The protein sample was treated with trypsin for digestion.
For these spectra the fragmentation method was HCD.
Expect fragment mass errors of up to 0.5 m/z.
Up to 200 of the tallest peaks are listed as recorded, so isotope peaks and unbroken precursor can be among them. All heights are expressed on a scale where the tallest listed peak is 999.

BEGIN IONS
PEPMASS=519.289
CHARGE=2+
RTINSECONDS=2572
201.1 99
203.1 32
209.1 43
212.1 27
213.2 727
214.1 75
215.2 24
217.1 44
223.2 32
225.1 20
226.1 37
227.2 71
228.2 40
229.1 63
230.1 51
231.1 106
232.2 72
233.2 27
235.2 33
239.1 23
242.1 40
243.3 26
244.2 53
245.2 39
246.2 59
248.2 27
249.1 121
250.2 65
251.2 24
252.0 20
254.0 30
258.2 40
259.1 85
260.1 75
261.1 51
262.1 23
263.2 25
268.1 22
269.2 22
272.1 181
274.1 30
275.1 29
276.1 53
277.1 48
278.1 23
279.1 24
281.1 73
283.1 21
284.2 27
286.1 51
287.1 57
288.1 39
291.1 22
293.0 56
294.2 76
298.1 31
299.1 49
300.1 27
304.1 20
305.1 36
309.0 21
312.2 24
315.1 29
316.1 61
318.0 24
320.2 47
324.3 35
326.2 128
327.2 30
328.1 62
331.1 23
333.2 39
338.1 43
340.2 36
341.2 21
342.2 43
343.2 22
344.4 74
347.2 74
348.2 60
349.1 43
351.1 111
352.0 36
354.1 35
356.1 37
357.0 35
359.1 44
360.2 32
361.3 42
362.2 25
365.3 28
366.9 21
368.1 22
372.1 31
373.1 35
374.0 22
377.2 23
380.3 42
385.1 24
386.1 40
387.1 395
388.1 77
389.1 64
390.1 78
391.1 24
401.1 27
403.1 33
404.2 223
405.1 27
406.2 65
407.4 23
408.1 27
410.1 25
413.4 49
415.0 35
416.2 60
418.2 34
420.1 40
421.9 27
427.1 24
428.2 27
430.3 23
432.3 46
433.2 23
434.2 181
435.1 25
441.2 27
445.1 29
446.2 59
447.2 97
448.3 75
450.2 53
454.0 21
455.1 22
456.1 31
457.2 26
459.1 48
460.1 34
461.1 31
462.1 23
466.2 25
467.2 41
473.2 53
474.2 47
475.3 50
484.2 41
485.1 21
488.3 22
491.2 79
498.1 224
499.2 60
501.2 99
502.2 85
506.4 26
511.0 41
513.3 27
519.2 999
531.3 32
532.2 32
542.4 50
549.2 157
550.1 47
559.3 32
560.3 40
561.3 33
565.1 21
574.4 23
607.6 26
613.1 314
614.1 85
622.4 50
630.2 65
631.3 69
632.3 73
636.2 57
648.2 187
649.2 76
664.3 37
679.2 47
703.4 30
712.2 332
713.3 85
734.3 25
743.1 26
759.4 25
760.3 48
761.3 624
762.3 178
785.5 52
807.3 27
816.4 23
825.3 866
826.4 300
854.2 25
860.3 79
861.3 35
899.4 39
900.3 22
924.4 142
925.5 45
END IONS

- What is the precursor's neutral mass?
  1036.563 Da, the result of (m/z minus 1.00728) times 2.

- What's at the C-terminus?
  Lysine [K].

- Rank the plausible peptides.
  IVLVDFGM[+15.9949]K (prob. 99%)

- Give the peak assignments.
  213.2 b2, 294.2 y2, 326.2 b3, 351.1 y3, 352.0 y3 isotope, 498.1 y4, 499.2 y4 isotope, 613.1 y5, 614.1 y5 isotope, 712.2 y6, 713.3 y6 isotope, 825.3 y7, 826.4 y7 isotope, 924.4 y8, 925.5 y8 isotope

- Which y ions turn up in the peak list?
  y2, y3, y4, y5, y6, y7 and y8.

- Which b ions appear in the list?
  b2 and b3.